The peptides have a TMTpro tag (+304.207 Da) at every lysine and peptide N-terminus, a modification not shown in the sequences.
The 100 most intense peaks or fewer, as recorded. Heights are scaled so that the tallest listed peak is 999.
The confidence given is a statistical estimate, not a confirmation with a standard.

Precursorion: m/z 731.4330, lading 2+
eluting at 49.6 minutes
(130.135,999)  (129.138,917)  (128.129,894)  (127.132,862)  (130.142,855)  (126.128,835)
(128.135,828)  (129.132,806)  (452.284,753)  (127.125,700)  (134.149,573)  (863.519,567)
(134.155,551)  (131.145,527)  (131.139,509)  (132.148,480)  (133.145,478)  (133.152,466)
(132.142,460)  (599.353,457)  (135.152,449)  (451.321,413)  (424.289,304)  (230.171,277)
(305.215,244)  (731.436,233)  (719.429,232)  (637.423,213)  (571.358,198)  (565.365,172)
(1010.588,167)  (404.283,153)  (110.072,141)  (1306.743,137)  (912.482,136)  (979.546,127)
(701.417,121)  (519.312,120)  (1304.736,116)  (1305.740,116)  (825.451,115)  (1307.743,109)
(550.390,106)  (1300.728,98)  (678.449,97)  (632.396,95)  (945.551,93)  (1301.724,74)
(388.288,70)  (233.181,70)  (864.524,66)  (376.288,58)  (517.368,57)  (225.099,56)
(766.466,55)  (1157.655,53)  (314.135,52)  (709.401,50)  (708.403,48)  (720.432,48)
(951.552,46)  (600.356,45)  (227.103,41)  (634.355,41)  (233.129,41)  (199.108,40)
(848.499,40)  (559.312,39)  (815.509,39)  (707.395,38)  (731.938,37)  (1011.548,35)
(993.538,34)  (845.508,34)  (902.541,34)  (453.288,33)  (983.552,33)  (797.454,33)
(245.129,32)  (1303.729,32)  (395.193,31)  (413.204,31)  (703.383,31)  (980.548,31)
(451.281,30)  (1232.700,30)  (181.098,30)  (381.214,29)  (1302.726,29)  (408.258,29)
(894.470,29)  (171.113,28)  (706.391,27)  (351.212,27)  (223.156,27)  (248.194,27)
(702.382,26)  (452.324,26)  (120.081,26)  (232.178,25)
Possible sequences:
1. FFPESVK [highly likely, 90%]
Modifications: only the fixed ones
Molecular formula: C58[13C]14H110N10[15N]4O17
Calculated mass: 1460.8524 Da
Mass error: -0.7 ppm
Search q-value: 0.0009
Source protein: von Willebrand factor A domain-containing protein 5A (Vwa5a, Q99KC8)
Organism: Mus musculus
Observed mass: 1460.851 Da
Peak labels:
y1	451.32
y2	550.39
y3	637.42
y4	766.47
y5	863.52
y6	1010.59
b1	452.28
b2	599.35
b4	825.45
b5	912.48
b6	1011.55
y5-H2O	845.51
b5-H2O	894.47
b6-H2O	993.54
a1	424.29
a2	571.36
a4	797.45
a6	983.55
precursor++	731.44
internal PE-CO	199.11
internal PE	227.10
internal FP	245.13
internal PES	314.14
internal PESV	413.20
imm(F)	120.08
whole tag	305.22
reporter	126.13
reporter	127.13
reporter	127.13
reporter	128.13
reporter	128.14
reporter	129.13
reporter	129.14
reporter	130.14
reporter	130.14
reporter	131.14
reporter	131.15
reporter	132.14
reporter	132.15
reporter	133.15
reporter	133.15
reporter	134.15
reporter	134.16
reporter	135.15
y1 iso1	452.32
b1 iso1	453.29
b2 iso1	600.36
precursor++ iso1	731.94
y5 iso1	864.52
Probable second peptide in the scan: VDLSPYPTISHINK, charge 3, m/z 731.43; its peaks: b2 519.31, y2 565.37, b3 632.40, y3 678.45, b4 719.43, y4 815.51, y5 902.54, b6 979.55

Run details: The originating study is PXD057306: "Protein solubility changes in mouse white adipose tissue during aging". Species of origin: Mus musculus. Digest: trypsin. For these measurements the instrument was Q Exactive HF and fragmentation was done by HCD.